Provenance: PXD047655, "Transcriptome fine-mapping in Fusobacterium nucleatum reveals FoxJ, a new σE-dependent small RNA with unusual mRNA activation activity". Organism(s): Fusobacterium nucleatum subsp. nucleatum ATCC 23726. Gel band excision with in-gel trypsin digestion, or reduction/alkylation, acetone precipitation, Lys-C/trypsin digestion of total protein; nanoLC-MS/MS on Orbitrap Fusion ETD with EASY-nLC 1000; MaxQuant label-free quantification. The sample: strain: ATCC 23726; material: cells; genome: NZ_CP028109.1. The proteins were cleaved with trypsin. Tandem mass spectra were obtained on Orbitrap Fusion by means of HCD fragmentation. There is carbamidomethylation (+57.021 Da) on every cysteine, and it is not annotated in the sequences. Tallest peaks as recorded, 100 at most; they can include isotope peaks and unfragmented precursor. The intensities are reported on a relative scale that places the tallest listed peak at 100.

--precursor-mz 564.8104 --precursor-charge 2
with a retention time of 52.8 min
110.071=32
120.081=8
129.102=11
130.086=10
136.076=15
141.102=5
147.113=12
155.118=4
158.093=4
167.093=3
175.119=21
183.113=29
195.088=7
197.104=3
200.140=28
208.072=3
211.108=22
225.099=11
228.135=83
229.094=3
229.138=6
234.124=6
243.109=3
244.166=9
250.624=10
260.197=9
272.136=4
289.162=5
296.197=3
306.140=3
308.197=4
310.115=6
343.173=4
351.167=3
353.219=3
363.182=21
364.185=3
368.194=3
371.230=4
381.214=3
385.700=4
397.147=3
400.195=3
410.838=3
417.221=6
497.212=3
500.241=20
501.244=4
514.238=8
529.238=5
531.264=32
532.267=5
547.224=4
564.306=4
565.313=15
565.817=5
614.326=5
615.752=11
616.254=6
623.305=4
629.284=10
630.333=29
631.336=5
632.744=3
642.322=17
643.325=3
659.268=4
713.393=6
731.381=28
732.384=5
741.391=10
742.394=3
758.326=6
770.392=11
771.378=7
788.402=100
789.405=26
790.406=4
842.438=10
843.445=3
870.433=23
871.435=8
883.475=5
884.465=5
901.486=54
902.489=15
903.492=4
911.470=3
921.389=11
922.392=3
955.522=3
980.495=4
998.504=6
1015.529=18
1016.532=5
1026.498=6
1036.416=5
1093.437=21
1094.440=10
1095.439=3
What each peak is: 158.093 -> y1-17, 175.119 -> y1, 200.140 -> a2, 211.108 -> b2-17, 228.135 -> b2, 229.138 -> b2+i, 243.109 -> NQ internal, 272.136 -> y2-17, 289.162 -> y2, 371.230 -> LGTV internal, 381.214 -> b4-17, 385.700 -> y7-18^2, 400.195 -> y3-17, 417.221 -> y3, 514.238 -> y4-17, 531.264 -> y4, 532.267 -> y4+i, 630.333 -> y5, 631.336 -> y5+i, 731.381 -> y6, 732.384 -> y6+i, 770.392 -> y7-18, 771.378 -> y7-17, 788.402 -> y7, 789.405 -> y7+i, 790.406 -> y7+2i, 883.475 -> y8-18, 884.465 -> y8-17, 901.486 -> y8, 998.504 -> y9-17, 1015.529 -> y9, 1016.532 -> y9+i
Peptide: INLGTVNQNR [near certain]
Modifications: none | Molecular formula: C46H81N17O16 | Calculated monoisotopic mass: 1127.6047 Da | Matched intensity: 51% | Bonds covered: 9 of 9 | Organism: Fusobacterium nucleatum | Stretches of unproven order: none
Probably co-isolated: RADEGIVELK (2+), giving 147.113 -> y1, 260.197 -> y2, 343.173 -> b3, 529.238 -> b5, 642.322 -> b6, 741.391 -> b7, 870.433 -> b8, 902.489 -> y8